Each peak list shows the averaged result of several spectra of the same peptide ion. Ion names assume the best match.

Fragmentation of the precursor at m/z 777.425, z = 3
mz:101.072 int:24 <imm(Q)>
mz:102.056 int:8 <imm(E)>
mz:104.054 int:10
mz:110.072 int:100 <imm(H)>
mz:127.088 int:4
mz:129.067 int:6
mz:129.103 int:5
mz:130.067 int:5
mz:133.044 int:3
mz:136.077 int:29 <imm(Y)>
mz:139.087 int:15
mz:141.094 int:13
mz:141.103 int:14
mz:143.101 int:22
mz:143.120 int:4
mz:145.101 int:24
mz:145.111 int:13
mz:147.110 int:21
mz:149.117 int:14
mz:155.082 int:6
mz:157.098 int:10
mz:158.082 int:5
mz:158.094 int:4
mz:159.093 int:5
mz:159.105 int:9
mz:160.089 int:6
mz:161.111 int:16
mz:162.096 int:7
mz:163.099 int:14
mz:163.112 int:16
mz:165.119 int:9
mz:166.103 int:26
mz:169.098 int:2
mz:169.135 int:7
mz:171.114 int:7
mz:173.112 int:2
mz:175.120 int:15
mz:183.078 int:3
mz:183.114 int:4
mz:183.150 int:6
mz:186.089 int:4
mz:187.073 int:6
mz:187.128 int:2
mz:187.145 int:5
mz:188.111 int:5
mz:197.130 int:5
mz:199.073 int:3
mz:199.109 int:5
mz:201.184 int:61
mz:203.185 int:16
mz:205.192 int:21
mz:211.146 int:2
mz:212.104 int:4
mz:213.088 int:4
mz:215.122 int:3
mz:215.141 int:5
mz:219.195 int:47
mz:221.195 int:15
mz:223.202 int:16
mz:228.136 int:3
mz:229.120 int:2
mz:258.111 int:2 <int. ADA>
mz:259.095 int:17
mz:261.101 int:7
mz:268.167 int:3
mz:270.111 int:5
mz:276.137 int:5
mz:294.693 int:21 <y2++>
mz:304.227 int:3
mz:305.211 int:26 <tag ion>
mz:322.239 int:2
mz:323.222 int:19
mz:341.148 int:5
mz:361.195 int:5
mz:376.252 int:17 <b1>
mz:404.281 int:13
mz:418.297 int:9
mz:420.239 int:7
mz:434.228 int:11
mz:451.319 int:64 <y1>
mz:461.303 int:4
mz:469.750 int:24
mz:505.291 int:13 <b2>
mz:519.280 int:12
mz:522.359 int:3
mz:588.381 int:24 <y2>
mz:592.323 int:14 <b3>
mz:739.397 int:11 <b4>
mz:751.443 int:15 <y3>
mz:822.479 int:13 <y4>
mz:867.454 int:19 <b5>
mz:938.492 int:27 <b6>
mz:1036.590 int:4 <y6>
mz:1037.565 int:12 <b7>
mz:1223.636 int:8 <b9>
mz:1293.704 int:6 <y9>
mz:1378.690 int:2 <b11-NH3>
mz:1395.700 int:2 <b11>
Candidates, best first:
#1 (+304.21)-AESFQAVADATLAYHK(+304.21): very high
Modifications: an iTRAQ 8-plex tag on the N-terminus and an iTRAQ 8-plex tag on K16; Monoisotopic mass: 2329.2528 Da; Matched intensity: 39%; Bond coverage: 14 of 15

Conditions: Origin (species): Escherichia coli. The technique used to fragment the peptides was HCD.